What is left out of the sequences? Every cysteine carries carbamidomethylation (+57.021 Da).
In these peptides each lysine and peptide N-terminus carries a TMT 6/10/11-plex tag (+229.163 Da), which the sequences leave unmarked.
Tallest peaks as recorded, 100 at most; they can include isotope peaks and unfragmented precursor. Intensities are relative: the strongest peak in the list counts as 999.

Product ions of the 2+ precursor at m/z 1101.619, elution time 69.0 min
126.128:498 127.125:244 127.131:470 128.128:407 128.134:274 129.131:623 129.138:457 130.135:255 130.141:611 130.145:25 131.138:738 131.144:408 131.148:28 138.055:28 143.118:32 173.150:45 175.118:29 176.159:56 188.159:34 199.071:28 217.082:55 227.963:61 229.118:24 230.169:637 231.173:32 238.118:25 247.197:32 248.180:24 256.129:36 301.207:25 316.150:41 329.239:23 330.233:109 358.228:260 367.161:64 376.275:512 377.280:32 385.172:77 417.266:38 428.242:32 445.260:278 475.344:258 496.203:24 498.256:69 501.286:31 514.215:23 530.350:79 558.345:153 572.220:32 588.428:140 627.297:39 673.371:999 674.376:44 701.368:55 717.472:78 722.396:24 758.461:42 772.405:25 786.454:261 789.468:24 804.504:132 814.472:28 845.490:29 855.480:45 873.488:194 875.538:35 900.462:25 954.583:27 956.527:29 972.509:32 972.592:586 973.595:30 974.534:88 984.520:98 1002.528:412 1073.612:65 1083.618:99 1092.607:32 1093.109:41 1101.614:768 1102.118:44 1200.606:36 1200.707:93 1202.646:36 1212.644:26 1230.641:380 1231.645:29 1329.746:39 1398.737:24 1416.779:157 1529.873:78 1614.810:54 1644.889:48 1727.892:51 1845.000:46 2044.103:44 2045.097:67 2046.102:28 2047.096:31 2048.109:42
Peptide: QSIDISEVEPASEIVK
Assignment confidence: 0.99
Theoretical neutral mass: 2201.2197 Da
Cleavages seen: 14 of 15
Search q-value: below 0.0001
Protein match: Glutamate synthase [NADH] (Glts, M9NFH8)
Position in protein: 937-952
Taxon: Drosophila melanogaster
Measured neutral mass: 2201.223 Da
Order not shown by the fragments: V8-E9
Matched peaks: b4 (673.37), precursor^2 (1101.61), reporter ion (131.14), whole tag (230.17), reporter ion (129.13), reporter ion (130.14), y7 (972.59), y1 (376.28), reporter ion (126.13), reporter ion (127.13), reporter ion (129.14), b7 (1002.53), reporter ion (131.14), reporter ion (128.13), b9 (1230.64), b2 (445.26), reporter ion (128.13), b5 (786.45), b1 (358.23), y2 (475.34), reporter ion (130.14), reporter ion (127.13), b6 (873.49), y11 (1416.78), b3 (558.35), y3 (588.43), y5 (804.50), a1 (330.23), y8-H2O (1083.62), b7-H2O (984.52), y9 (1200.71), a7 (974.53), a3 (530.35), y4 (717.47), y12 (1529.87), internal EPAS (385.17), internal PASEI (498.26), internal SE (217.08), b13 (1614.81), b14 (1727.89), y13 (1644.89), y15 (1845.00), b6-H2O (855.48), b4 isotope (674.38), precursor^2 isotope (1102.12), a5 (758.46), precursor-H2O^2 isotope (1093.11), internal SID (316.15), y10 (1329.75), a2 (417.27), a9 (1202.65), internal PAS (256.13), y6 (875.54), whole tag isotope (231.17), precursor-H2O^2 (1092.61), y1 isotope (377.28), y7 isotope (973.60), a6 (845.49), b9 isotope (1231.65), reporter ion (131.15), internal SE-H2O (199.07), y7-H2O (954.58), internal PAS-H2O (238.12), reporter ion (130.15), b11 (1398.74), internal ID (229.12)

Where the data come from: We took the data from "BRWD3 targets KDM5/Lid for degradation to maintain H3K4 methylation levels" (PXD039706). Origin (species): Drosophila melanogaster. Sample conditions: material: embryos; time: 18-24 h after egg laying; extract: anti-HA immunoprecipitation; mixed conditions: BRWD3-HA IP and Oregon-R control IP, 3 replicates each. Proteolytic enzyme: trypsin. Measured on Orbitrap Fusion (HCD).